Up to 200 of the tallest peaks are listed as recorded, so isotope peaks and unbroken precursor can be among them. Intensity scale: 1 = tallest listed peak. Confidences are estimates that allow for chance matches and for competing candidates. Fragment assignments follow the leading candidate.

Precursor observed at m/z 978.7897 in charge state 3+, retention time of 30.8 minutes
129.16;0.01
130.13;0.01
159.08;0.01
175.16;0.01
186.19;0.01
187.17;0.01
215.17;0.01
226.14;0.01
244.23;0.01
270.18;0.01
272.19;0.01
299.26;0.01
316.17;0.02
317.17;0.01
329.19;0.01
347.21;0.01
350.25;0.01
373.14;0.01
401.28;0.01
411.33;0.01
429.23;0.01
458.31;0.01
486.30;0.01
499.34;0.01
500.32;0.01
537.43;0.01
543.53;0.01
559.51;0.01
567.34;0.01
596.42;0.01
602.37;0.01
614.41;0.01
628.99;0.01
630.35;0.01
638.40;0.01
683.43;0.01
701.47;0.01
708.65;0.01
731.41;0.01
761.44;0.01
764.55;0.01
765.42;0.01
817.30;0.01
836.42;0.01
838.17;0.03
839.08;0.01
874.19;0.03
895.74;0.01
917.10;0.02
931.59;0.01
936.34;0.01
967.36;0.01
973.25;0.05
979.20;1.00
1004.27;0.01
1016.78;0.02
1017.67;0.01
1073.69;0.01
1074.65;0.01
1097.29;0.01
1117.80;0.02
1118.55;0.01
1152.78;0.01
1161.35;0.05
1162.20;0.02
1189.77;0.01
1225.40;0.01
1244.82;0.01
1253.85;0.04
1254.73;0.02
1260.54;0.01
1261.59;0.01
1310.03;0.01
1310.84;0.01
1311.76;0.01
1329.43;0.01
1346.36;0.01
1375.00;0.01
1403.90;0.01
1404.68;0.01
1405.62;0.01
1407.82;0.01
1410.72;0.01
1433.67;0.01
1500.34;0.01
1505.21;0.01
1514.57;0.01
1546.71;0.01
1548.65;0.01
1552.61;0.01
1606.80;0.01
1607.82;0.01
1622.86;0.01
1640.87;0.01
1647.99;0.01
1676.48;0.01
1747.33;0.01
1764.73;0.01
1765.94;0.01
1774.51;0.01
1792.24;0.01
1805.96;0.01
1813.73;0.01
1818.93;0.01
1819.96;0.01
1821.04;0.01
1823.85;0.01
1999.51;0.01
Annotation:
973.25 → prec-18^3+
1161.35 → y20^2+
1253.85 → y22^2+
838.17 → y14^2+
917.10 → y24^3+
1016.78 → y17^2+
316.17 → b3
1117.80 → y19^2+
931.59 → b17^2+
836.42 → y22^3+
187.17 → b2
1073.69 → y9
1225.40 → y21^2+
129.16 → y1-18
1260.54 → b12
895.74 → y15^2+
244.23 → y2
817.30 → y21^3+
1261.59 → b12 isotope
1310.03 → y23^2+
429.23 → b4
537.43 → y9^2+
1346.36 → b24^2+
486.30 → b5
701.47 → b7
1375.00 → y24^2+
731.41 → y6
614.41 → b6
401.28 → a4
347.21 → y3
458.31 → a5
411.33 → b4-18
329.19 → y3-18
1404.68 → y12
596.42 → b6-18
1405.62 → y12 isotope
Assignment: GEELGKSSDLEDNRSEDSVRPWTCPK
Reliability: near certain
Alternative assignments: none
Molecular formula: C121H192N36O47S
Error: +0.4 ppm
Bonds covered: 14 of 25
Protein match: Signal-induced proliferation-associated 1-like protein 1 (Sipa1l1, Q8C0T5)
Taxon: Mus musculus
Observed mass: 2933.347 Da
Stretches of unproven order: G1-E2, S8-D9, L10-E11, N13-R14, S15-D17, S18-R20, P21-T23, P25-K26

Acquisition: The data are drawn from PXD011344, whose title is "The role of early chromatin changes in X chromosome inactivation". Sampled organism(s): Mus musculus. The digestion used trypsin. Fragmentation was carried out by HCD, with Orbitrap Fusion as the instrument. Fragment tolerance: 0.5 m/z.